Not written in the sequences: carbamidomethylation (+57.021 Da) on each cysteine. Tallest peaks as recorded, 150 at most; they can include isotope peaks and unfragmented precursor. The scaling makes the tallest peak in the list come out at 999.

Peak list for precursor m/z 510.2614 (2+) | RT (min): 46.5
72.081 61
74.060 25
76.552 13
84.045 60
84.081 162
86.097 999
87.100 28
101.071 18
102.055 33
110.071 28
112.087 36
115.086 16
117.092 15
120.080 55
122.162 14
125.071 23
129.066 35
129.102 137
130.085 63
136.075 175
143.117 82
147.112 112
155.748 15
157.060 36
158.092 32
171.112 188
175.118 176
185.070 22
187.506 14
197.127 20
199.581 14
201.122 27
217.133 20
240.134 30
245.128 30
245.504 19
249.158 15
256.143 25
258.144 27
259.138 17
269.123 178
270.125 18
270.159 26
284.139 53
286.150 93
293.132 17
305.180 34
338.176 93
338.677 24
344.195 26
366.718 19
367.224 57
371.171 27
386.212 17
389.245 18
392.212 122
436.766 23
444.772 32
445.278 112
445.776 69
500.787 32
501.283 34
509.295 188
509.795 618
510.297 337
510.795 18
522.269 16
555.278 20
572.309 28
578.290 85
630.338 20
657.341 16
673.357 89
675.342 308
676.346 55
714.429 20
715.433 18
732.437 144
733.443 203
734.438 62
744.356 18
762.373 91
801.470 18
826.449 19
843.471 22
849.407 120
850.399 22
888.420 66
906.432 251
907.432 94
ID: LGSSPWSSAK, probability 0.99
PTMs: none | Elemental formula: C45H70N12O15 | Precursor mass error: -0.1 ppm | Share of listed intensity explained: 47% | Cleavages seen: 8 of 9 | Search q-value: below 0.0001 | Taxon: Mytilus edulis | Measured neutral mass: 1018.508 Da | Order not fixed by the main ion series: S8-A9
Fragment annotation:
* 86.097 = immonium L/I
* 675.342 = y6
* 906.432 = y9
* 171.112 = b2
* 84.081 = immonium K-NH3
* 129.102 = y1-H2O
* 392.212 = y4
* 849.407 = y8
* 147.112 = y1
* 907.432 = y9 M+1
* 338.176 = y6 2+
* 762.373 = y7
* 578.290 = y5
* 143.117 = a2
* 888.420 = y9-H2O
* 130.085 = y1-NH3
* 676.346 = y6 M+1
* 284.139 = internal-PW
* 305.180 = y3
* 240.134 = b3-H2O
* 87.100 = immonium L/I M+1
* 371.171 = internal-SPW
* 258.144 = b3
* 201.122 = y2-NH3
* 256.143 = internal-PW-CO
* 338.677 = y6 2+ M+1
* 744.356 = y7-H2O

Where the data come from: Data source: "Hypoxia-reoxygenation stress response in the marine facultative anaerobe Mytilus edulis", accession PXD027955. The sample was taken from Mytilus edulis. Sample details: material: digestive gland mitochondria; extract: phosphoprotein enrichment; treatment: normoxic control. The enzyme used for digestion was trypsin. Acquisition was done on Q Exactive.